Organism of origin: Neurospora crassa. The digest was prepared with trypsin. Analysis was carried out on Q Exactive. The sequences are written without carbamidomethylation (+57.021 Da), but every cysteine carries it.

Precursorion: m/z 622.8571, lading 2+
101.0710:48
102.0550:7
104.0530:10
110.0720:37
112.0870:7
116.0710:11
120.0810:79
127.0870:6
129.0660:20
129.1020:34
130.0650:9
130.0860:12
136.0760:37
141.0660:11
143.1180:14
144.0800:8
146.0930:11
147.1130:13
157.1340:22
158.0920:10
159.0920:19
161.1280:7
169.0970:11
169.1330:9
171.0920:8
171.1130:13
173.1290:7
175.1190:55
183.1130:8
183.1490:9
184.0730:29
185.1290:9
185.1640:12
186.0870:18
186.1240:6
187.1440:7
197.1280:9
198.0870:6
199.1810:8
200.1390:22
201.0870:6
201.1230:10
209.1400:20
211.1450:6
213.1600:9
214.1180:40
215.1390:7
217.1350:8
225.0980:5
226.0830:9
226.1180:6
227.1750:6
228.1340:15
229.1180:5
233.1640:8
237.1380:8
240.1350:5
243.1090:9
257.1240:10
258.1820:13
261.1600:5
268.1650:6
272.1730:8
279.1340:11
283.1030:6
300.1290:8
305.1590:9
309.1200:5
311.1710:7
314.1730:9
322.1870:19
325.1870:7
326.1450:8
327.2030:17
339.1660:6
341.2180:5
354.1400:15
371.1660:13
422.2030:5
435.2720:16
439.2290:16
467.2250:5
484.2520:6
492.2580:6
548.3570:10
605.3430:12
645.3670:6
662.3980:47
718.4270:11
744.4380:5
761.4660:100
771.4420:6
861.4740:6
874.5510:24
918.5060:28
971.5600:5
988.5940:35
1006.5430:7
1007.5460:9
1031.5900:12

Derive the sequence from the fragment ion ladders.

The neutral mass is 1243.700 Da for the 2+ precursor at m/z 622.8571.

Starting from water plus a proton (19.018), the y series reads from the C-terminus:
y1 175.1190: +156.1012 = R
y2 322.1870: +147.0680 = F
y3 435.2720: +113.0850 = L/I
y4 548.3570: +113.0850 = L/I
y5 662.3980: +114.0410 = N
y6 761.4660: +99.0680 = V
y7 874.5510: +113.0850 = L/I
y8 988.5940: +114.0430 = N
MH+ exceeds the last y ion by 256.11, corresponding to a mass that would fit Q + Q

b series | from N-terminus | start H+ (1.007):
b? 129.0660: +128.0587 = a mass that would fit Q, or A + G
b? 257.1240: +128.0580 = Q
b? 371.1660: +114.0420 = N
b? 484.2520: +113.0860 = L/I

These steps get as far as <gap 128.0587>QNLVNLLFR, leaving the gaps open. I and L are not distinguished.

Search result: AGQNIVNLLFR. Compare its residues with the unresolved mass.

128.0587 = AG (calculated 128.059)
Whole peptide: calculated 1243.704 Da, measured 1243.700.

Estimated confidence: 0.99
Fragment ions: a2 = 101.0710, immonium R-NH3 = 112.0870, immonium F = 120.0810, b2 = 129.0660, y1-NH3 = 158.0920, y1 = 175.1190, b3 = 257.1240, int GQN = 300.1290, y2-NH3 = 305.1590, y2 = 322.1870, int NIV = 327.2030, int NLL = 341.2180, b4-NH3 = 354.1400, b4 = 371.1660, y3 = 435.2720, b5-NH3 = 467.2250, b5 = 484.2520, y4 = 548.3570, y5-NH3 = 645.3670, y5 = 662.3980, y6-NH3 = 744.4380, y6 = 761.4660, y7 = 874.5510, y8-NH3 = 971.5600, y8 = 988.5940